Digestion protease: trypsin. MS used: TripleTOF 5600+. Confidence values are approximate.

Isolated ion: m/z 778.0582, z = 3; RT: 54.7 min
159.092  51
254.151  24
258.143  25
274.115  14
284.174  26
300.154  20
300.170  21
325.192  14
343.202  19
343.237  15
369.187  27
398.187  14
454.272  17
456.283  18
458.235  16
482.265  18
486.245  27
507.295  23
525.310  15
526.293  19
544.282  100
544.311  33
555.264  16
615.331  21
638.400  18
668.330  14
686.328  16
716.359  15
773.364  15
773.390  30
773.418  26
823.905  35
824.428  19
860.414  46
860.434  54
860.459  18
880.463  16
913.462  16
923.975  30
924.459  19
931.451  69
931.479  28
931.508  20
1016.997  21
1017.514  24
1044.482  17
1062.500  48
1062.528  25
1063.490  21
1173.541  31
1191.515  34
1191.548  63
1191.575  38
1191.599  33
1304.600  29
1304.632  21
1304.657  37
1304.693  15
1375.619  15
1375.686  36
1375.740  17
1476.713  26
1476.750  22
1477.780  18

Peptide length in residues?
The peptide is 22 residues long.

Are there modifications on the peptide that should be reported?
None.

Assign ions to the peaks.
y2 +HK = 284.174, y4 +PY = 544.282, y5 +A = 615.331, y6 +T = 716.359, y7 +G = 773.390, y8 +S = 860.434, y9 +A = 931.451, y10 +M = 1062.500, y11 +E = 1191.548, y12 +I = 1304.632, y13 +A = 1375.686, y14 +T = 1476.713, y16^2 +GI = 823.905, y17^2 +L = 880.463, y18^2 +S = 923.975, y19^2 +W = 1016.997, b3 +ADI = 300.154, y9-18 = 913.462, y10-18 = 1044.482, y11-18 = 1173.541, b5-18 = 555.264, b6-18 = 668.330, int SLG = 258.143, int IW = 300.170, imm(W) = 159.092

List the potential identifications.
ADIWSLGITAIEMASGTAPYHK (prob. 0.99)

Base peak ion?
m/z 544.282 = y4; the last 4 residues (PYHK), charge 1+.

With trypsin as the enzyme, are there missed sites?
The peptide contains none.

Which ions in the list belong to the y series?
y2, y4, y5, y6, y7, y8, y9, y10, y11, y12, y13, y14, y16, y17, y18 and y19.